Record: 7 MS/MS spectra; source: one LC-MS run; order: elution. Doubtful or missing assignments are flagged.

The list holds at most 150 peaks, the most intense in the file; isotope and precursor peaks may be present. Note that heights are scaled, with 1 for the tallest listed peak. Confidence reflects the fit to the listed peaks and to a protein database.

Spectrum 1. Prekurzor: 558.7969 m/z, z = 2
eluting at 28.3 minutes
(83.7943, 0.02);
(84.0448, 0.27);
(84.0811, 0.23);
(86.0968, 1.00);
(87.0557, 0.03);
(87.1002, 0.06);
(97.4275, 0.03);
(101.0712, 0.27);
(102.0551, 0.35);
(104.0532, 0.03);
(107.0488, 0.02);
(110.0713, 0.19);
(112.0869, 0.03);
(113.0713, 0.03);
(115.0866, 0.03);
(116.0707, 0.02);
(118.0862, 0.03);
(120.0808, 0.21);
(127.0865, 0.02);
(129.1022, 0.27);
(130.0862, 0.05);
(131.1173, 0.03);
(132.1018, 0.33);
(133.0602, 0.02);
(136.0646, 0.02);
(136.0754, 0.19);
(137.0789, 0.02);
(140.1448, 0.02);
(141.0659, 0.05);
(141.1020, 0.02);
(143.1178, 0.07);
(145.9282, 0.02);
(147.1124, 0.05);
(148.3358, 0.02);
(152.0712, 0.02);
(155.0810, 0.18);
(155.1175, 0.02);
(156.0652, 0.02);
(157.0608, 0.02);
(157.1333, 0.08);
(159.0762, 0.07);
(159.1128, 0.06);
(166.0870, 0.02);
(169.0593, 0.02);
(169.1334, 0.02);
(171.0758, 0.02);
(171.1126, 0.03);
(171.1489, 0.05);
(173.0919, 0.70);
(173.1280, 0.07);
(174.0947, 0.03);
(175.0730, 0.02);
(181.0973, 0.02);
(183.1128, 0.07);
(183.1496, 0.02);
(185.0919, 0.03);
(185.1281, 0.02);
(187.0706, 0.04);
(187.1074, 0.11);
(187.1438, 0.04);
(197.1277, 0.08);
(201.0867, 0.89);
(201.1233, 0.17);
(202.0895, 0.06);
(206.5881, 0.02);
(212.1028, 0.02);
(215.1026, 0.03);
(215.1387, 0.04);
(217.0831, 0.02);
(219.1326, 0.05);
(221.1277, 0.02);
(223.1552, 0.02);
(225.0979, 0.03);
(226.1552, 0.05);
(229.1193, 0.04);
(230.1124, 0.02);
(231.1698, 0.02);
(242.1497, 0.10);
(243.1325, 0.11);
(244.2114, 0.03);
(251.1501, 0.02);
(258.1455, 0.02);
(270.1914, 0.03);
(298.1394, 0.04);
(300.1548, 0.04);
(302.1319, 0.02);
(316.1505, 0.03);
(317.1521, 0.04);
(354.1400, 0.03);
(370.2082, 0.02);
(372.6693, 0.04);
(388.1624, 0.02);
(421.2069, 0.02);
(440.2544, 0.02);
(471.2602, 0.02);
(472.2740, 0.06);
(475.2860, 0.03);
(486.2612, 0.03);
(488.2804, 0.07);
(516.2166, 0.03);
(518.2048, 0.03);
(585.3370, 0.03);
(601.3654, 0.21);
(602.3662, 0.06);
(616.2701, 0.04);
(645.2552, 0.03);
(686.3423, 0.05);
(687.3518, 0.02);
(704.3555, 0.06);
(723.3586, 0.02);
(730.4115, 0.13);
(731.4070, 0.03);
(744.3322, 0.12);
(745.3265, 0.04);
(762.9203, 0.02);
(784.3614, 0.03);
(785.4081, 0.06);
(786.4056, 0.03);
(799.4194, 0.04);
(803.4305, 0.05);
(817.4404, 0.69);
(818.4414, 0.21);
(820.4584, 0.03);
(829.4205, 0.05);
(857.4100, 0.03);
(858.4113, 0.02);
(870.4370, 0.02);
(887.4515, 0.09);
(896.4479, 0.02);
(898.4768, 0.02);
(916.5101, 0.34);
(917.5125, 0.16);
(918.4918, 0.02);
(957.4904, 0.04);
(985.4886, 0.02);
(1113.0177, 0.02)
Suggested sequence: AEVSELRAEL (high)
Formula: C47H81N13O18
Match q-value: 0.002
Source protein: Myosin-14 (MYH14, Q7Z406)
Marked peaks: 84.0448: immonium E-H2O, 86.0968: immonium L/I, 87.1002: immonium L/I 13C, 102.0551: immonium E, 112.0869: immonium R-NH3, 132.1018: y1, 159.1128: int VS-CO, 173.0919: a2, 174.0947: a2 13C, 187.1074: int VS, 201.0867: b2, 201.1233: int EV-CO, 202.0895: b2 13C, 217.0831: int SE, 229.1193: int EV, 243.1325: y2-H2O, 270.1914: int LR, 298.1394: int EVS-H2O, 300.1548: b3, 316.1505: int EVS, 471.2602: y4-NH3, 488.2804: y4, 601.3654: y5, 602.3662: y5 13C, 730.4115: y6, 785.4081: b7, 786.4056: b7 13C, 817.4404: y7, 818.4414: y7 13C, 916.5101: y8, 917.5125: y8 13C, 985.4886: b9

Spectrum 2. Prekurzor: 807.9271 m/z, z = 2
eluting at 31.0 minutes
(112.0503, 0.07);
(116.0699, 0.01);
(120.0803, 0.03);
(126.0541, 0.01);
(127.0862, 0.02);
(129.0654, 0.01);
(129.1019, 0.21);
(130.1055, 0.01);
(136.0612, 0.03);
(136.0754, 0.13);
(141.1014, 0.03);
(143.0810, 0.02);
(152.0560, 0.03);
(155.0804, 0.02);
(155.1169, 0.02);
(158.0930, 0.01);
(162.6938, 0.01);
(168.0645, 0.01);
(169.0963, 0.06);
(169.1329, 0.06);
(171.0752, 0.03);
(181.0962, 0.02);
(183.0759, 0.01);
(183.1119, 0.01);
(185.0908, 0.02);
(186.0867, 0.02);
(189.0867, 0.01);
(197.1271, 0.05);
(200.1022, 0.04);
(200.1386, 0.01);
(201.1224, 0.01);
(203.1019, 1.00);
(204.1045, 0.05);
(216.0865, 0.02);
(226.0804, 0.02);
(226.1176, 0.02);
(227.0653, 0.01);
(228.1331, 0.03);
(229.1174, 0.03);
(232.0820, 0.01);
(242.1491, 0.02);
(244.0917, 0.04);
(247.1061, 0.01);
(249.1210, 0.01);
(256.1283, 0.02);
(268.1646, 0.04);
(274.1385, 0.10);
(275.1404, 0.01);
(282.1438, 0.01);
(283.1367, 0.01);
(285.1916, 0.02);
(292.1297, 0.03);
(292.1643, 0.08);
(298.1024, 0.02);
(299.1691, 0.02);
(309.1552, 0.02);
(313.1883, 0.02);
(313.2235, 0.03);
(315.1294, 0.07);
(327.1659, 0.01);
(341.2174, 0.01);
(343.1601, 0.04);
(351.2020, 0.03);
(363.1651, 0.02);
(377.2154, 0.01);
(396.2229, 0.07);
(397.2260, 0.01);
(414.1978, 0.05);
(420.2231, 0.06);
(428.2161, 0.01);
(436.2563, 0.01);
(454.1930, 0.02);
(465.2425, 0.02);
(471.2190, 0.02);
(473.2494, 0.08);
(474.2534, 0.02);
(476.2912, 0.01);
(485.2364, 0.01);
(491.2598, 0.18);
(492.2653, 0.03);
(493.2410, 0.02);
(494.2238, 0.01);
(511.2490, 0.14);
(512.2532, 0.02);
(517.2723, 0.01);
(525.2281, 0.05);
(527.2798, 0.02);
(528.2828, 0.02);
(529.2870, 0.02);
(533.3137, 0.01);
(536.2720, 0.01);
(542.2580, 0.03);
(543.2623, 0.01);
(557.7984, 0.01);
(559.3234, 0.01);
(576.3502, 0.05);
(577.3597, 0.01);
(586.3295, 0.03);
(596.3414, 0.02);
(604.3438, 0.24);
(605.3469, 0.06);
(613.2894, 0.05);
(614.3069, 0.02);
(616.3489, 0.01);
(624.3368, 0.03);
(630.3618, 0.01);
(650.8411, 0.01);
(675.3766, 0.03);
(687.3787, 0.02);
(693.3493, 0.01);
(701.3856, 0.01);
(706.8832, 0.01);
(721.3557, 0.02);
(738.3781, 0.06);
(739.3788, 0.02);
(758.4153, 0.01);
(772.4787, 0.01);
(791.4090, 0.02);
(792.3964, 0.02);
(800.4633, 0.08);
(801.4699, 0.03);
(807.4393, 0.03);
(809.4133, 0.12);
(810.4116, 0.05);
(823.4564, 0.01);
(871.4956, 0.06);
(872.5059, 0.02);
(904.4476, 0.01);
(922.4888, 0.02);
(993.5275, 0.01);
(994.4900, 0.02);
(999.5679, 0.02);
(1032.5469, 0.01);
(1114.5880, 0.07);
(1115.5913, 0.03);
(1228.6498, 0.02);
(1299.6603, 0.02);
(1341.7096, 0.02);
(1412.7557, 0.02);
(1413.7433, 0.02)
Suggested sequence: GAYKAIPVAQDLNAPS (high)
Formula: C72H115N19O23
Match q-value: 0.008
Source protein: Osteopontin (SPP1, P10451)
Marked peaks: 129.0654: b2, 136.0754: immonium Y, 141.1014: int AP-CO, 158.0930: int NA-CO, 169.0963: int AP, 169.1329: int PV-CO, 185.0908: y2-H2O, 186.0867: int NA, 197.1271: int PV, 200.1022: int AQ, 200.1386: int KA, 201.1224: int DL-CO, 203.1019: y2, 204.1045: y2 13C, 228.1331: int LN, 229.1174: int DL, 244.0917: int QD, 256.1283: y3-H2O, 268.1646: int PVA, 274.1385: y3, 275.1404: y3 13C, 283.1367: int NAP, 292.1297: b3, 292.1643: int YK, 299.1691: int VAQ, 313.2235: int KAI, 315.1294: int AQD, 343.1601: int DLN, 396.2229: int PVAQ, 397.2260: int PVAQ 13C, 414.1978: int VAQD, 420.2231: b4, 428.2161: int AQDL, 436.2563: b9²⁺, 471.2190: int QDLN, 473.2494: b5-H2O, 474.2534: b5-H2O 13C, 491.2598: b5, 492.2653: b5 13C, 511.2490: int PVAQD, 512.2532: int PVAQD 13C, 557.7984: b11²⁺, 576.3502: a6, 586.3295: b6-H2O, 604.3438: b6, 605.3469: b6 13C, 624.3368: int PVAQDL, 701.3856: b7, 706.8832: b14²⁺, 800.4633: b8, 801.4699: b8 13C, 871.4956: b9, 872.5059: b9 13C, 994.4900: y10-NH3, 999.5679: b10, 1114.5880: b11, 1115.5913: b11 13C, 1341.7096: b13, 1412.7557: b14

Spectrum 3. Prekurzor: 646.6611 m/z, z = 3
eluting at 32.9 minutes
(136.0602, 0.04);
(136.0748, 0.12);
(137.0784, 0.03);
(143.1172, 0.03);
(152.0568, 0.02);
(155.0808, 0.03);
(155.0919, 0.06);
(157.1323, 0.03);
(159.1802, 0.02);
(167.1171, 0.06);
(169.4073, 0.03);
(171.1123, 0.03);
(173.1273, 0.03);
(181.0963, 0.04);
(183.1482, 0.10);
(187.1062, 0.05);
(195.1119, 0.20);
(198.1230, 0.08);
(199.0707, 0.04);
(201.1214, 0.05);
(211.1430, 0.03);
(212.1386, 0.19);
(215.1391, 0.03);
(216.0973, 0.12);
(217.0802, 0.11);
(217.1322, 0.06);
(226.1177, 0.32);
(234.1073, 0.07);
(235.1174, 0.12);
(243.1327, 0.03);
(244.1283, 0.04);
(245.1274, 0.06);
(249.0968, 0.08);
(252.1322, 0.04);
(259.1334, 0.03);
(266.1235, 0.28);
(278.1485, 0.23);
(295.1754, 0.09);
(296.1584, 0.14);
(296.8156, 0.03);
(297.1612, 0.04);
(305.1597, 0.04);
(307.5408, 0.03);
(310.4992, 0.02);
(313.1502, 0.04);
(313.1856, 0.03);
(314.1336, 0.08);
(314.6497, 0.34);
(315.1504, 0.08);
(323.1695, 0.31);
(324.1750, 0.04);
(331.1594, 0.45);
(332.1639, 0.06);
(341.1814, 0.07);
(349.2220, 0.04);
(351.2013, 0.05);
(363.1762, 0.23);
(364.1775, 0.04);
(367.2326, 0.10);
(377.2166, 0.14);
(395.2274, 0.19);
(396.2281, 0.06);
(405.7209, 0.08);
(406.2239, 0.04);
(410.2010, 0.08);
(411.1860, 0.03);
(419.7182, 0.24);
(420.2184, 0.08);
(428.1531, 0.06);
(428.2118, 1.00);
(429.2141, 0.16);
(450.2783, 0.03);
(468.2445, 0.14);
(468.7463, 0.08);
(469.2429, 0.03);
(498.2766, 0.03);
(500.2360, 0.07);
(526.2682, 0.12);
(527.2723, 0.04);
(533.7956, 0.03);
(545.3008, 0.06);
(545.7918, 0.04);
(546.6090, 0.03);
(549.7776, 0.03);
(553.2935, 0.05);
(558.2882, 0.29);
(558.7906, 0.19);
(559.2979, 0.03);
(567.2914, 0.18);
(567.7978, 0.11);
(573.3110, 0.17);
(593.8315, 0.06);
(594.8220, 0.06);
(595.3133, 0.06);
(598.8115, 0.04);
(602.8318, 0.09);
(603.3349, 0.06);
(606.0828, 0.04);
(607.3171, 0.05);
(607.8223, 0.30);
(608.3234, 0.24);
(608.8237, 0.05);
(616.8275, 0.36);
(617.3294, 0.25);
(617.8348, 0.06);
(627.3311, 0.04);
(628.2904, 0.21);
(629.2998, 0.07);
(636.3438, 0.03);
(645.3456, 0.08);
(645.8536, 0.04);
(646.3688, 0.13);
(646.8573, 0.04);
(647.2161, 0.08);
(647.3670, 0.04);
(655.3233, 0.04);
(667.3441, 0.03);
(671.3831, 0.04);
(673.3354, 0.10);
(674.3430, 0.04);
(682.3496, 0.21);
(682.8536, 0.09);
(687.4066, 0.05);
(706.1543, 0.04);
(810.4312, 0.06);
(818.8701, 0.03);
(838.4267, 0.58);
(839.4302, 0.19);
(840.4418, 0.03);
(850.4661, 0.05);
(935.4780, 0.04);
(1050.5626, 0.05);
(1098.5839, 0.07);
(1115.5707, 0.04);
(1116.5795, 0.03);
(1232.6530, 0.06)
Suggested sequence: HQPHQPLPPTVMFPPQS (high)
Formula: C89H132N24O23S
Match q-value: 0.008
Source protein: Beta-casein (CSN2, P02666)
Marked peaks: 167.1171: int PP-CO, 173.1273: int TV-CO, 183.1482: int PL-CO, 195.1119: int PP, 198.1230: int QP-CO, 201.1214: int TV, 211.1430: int PL, 216.0973: y2-H2O, 217.0802: y2-NH3, 217.1322: int FP-CO, 226.1177: int QP, 234.1073: y2, 235.1174: int PH, 245.1274: int FP, 249.0968: b2-NH3, 266.1235: b2, 278.1485: int PPT-H2O, 296.1584: int PPT, 297.1612: int PPT 13C, 313.1502: y3-H2O, 314.1336: y3-NH3, 314.6497: b5²⁺, 315.1504: b5²⁺ 13C, 323.1695: int PPQ, 324.1750: int PPQ 13C, 331.1594: y3, 332.1639: int TVM, 363.1762: b3, 364.1775: b3 13C, 395.2274: int PPTV, 396.2281: int PPTV 13C, 410.2010: y4-H2O, 411.1860: y4-NH3, 419.7182: b7²⁺, 420.2184: b7²⁺ 13C, 428.2118: y4, 429.2141: int PTVM, 468.2445: b8²⁺, 468.7463: b8²⁺ 13C, 500.2360: b4, 526.2682: int PPTVM, 527.2723: int PPTVM 13C, 558.2882: b10-H2O²⁺, 558.7906: b10-H2O²⁺ 13C, 567.2914: b10²⁺, 567.7978: b10²⁺ 13C, 573.3110: int PHQPL, 607.8223: b11-H2O²⁺, 608.3234: b11-H2O²⁺ 13C, 608.8237: b11-H2O²⁺ 13C2, 616.8275: b11²⁺, 617.3294: b11²⁺ 13C, 617.8348: b11²⁺ 13C2, 628.2904: b5, 673.3354: b12-H2O²⁺, 682.3496: b12²⁺, 682.8536: b12²⁺ 13C, 810.4312: a7, 838.4267: b7, 839.4302: b7 13C, 935.4780: b8, 1115.5707: b10-H2O, 1116.5795: b10-H2O 13C, 1232.6530: b11

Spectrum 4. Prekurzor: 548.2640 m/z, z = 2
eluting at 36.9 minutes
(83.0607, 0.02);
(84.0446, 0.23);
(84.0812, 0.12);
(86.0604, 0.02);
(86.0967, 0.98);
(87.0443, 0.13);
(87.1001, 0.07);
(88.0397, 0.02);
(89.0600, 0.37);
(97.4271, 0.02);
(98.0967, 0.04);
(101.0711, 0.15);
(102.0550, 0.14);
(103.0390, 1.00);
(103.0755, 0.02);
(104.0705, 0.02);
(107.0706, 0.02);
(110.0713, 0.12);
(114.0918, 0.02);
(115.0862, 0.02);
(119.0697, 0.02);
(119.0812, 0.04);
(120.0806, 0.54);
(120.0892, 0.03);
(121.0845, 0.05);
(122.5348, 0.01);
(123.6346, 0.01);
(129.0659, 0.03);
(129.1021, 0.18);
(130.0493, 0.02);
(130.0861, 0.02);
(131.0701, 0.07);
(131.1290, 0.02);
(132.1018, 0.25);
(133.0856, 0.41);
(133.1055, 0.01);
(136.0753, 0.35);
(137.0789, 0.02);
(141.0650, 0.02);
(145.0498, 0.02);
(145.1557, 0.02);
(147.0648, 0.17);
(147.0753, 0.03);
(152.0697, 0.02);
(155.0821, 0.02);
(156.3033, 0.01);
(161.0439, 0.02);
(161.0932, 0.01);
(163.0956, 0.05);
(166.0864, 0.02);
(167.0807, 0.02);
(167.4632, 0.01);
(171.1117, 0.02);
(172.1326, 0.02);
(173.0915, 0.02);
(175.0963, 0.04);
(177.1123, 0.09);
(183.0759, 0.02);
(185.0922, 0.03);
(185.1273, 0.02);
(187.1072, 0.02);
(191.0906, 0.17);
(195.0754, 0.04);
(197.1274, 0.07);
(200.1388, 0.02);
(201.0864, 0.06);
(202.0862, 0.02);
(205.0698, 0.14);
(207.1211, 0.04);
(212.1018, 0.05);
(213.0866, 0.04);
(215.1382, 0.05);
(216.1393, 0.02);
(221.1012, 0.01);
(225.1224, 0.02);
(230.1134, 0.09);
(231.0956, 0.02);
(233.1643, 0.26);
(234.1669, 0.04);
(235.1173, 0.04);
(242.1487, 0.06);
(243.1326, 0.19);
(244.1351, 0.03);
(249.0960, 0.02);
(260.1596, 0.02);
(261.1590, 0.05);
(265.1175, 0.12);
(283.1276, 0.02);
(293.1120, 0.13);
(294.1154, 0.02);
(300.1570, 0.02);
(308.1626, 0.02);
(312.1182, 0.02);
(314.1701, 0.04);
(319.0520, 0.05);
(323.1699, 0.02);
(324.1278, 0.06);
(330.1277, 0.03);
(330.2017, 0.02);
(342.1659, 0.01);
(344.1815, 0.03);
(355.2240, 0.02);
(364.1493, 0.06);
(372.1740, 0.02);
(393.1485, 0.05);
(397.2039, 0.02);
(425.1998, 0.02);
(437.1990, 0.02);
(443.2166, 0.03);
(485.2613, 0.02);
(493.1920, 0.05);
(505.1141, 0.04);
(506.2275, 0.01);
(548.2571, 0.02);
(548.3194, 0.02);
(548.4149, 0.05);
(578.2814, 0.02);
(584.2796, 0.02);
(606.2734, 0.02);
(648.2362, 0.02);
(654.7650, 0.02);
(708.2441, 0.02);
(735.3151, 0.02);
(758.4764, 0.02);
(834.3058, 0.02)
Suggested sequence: YEAELETQL (high)
Formula: C48H74N10O19
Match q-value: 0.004
Source protein: Nuclear distribution protein nudE homolog 1 (NDE1, Q9NXR1)
Marked peaks: 84.0446: immonium E-H2O, 86.0967: immonium L/I, 87.1001: immonium L/I 13C, 101.0711: immonium Q, 102.0550: immonium E, 114.0918: y1-H2O, 132.1018: y1, 133.1055: y1 13C, 136.0753: immonium Y, 137.0789: immonium Y 13C, 242.1487: y2-H2O, 243.1326: y2-NH3, 244.1351: y2-NH3 13C, 260.1596: y2, 265.1175: a2, 293.1120: b2, 294.1154: b2 13C, 312.1182: int EAE-H2O, 314.1701: int AEL, 330.1277: int EAE, 344.1815: y3-NH3, 364.1493: b3, 372.1740: int ELE, 493.1920: b4, 578.2814: a5, 606.2734: b5, 735.3151: b6

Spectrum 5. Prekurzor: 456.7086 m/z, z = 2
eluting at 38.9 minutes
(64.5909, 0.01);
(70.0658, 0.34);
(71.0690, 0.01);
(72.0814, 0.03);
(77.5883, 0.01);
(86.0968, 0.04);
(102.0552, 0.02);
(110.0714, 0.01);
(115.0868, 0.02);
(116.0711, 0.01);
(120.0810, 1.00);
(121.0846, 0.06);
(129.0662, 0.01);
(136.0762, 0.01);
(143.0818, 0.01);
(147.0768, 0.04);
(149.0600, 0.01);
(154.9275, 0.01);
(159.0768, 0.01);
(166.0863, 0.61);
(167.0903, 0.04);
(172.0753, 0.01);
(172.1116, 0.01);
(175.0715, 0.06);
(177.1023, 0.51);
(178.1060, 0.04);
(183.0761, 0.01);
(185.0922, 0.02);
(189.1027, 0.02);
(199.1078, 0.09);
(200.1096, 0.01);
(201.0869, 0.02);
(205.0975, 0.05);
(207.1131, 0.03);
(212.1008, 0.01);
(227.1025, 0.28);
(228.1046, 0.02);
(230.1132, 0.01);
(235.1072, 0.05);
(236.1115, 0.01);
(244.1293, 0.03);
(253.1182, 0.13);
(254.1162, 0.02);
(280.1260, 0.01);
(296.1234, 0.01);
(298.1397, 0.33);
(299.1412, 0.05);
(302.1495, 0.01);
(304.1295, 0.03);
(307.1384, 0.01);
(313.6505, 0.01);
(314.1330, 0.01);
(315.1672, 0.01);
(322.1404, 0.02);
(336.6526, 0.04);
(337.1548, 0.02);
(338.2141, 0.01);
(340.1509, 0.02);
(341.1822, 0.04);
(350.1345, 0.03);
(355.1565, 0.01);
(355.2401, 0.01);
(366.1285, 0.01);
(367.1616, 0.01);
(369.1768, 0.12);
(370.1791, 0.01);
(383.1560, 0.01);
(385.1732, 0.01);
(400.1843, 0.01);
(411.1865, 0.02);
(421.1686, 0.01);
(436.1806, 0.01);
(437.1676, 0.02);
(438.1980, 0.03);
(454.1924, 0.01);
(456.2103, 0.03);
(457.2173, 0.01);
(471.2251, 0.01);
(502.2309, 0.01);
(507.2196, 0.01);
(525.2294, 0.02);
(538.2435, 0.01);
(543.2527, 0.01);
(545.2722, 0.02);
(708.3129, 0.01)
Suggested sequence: GFPEAASSF (high)
Formula: C42H57N9O14
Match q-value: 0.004
Source protein: Sterol carrier protein 2 (SCP2, P22307)
Marked peaks: 70.0658: immonium P, 71.0690: immonium P 13C, 102.0552: immonium E, 115.0868: int AA-CO, 120.0810: immonium F, 121.0846: immonium F 13C, 143.0818: int AA, 147.0768: int SS-CO, 159.0768: int AS, 166.0863: y1, 167.0903: y1 13C, 175.0715: int SS, 177.1023: a2, 178.1060: a2 13C, 183.0761: int EA-H2O, 199.1078: int PE-CO, 200.1096: int PE-CO 13C, 201.0869: int EA, 205.0975: b2, 227.1025: int PE, 228.1046: int PE 13C, 230.1132: int AAS, 235.1072: y2-H2O, 236.1115: y2-H2O 13C, 253.1182: y2, 298.1397: int PEA, 299.1412: int PEA 13C, 302.1495: b3, 322.1404: y3-H2O, 340.1509: y3, 369.1768: int PEAA, 370.1791: int PEAA 13C, 411.1865: y4, 456.2103: int PEAAS, 457.2173: int PEAAS 13C, 502.2309: b5

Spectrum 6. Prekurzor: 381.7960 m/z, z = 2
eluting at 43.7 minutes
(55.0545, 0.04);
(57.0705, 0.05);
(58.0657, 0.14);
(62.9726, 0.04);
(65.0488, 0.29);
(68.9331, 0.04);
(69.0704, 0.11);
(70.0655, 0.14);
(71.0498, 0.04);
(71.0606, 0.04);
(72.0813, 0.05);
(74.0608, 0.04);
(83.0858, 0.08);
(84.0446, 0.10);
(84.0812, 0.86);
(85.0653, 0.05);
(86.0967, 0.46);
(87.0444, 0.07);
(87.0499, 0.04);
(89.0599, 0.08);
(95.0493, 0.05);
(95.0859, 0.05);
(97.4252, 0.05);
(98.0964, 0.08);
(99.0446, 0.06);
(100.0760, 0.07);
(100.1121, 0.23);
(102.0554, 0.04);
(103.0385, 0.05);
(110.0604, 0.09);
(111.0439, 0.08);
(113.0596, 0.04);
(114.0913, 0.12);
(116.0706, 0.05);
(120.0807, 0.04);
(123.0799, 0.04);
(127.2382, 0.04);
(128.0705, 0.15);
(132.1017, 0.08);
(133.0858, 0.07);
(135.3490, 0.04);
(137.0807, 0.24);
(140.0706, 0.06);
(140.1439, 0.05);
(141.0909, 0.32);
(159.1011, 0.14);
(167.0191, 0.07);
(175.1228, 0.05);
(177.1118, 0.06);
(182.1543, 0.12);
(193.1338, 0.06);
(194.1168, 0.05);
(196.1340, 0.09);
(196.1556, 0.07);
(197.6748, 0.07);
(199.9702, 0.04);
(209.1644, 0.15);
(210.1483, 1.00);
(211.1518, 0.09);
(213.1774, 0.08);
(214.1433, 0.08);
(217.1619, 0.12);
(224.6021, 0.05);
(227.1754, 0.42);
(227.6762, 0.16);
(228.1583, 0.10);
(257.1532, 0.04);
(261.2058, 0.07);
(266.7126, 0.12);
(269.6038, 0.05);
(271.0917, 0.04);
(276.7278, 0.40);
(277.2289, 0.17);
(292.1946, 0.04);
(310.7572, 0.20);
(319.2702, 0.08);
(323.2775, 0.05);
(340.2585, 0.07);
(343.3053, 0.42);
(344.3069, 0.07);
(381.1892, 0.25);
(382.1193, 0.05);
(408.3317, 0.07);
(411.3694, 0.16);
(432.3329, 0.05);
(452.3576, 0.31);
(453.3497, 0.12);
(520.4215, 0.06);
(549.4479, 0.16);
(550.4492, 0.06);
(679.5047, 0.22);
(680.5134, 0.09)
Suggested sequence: none found

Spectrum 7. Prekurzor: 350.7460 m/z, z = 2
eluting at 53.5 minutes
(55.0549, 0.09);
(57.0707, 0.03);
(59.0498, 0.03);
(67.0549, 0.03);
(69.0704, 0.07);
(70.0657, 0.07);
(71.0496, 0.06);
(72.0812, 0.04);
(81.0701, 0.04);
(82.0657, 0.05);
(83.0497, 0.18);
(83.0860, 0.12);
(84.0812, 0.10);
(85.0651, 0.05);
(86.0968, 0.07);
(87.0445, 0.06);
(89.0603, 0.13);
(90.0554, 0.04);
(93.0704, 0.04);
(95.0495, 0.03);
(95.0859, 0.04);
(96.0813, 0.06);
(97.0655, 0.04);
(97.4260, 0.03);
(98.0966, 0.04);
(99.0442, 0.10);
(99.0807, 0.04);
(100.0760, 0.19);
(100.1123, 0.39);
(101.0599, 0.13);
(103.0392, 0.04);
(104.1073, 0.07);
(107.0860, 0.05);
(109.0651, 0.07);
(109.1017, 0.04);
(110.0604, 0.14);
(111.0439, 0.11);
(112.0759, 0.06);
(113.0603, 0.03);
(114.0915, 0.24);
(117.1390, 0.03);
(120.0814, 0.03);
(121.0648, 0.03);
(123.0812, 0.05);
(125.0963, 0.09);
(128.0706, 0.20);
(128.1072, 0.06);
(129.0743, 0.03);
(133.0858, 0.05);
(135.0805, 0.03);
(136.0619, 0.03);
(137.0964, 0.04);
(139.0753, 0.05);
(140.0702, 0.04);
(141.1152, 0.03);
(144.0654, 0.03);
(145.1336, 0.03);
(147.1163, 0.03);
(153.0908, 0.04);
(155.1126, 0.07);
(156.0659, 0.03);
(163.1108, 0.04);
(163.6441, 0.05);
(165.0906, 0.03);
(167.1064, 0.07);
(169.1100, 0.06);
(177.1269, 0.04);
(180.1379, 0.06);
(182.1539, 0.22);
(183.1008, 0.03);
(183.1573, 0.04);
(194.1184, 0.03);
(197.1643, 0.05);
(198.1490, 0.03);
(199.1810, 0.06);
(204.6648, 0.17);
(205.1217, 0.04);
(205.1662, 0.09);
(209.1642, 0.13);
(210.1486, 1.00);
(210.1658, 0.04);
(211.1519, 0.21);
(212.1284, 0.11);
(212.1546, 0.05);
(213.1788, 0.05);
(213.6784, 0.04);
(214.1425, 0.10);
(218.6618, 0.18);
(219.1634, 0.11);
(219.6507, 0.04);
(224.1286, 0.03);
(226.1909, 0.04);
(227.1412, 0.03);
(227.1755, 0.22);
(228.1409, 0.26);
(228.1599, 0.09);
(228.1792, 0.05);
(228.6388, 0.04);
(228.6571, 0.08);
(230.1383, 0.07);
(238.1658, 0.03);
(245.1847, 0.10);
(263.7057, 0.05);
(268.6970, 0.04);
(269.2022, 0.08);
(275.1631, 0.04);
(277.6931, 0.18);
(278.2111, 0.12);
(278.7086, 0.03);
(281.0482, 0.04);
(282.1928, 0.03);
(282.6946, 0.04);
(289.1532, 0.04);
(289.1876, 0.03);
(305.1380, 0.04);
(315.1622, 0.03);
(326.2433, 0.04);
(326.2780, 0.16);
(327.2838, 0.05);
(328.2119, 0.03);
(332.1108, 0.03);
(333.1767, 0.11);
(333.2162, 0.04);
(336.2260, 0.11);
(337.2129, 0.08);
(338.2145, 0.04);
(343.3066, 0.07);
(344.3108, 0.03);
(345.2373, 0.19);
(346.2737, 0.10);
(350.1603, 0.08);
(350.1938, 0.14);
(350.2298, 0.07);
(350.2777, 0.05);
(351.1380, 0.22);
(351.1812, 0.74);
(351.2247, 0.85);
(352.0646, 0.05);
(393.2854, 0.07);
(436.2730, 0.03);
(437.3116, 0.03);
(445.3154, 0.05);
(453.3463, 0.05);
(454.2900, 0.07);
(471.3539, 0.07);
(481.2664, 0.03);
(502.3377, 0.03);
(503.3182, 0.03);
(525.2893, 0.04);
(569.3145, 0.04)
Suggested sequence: unassigned

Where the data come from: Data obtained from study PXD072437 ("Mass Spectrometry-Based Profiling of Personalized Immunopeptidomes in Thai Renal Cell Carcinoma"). organism=Homo sapiens. Recorded for this sample: material: kidney tumour tissue; clinical group: renal cell carcinoma; extract: HLA class I immunopeptides (W6/32 immunoprecipitation); fraction: 3. Digestion protocol: none (no protease). The instrument was Q Exactive HF.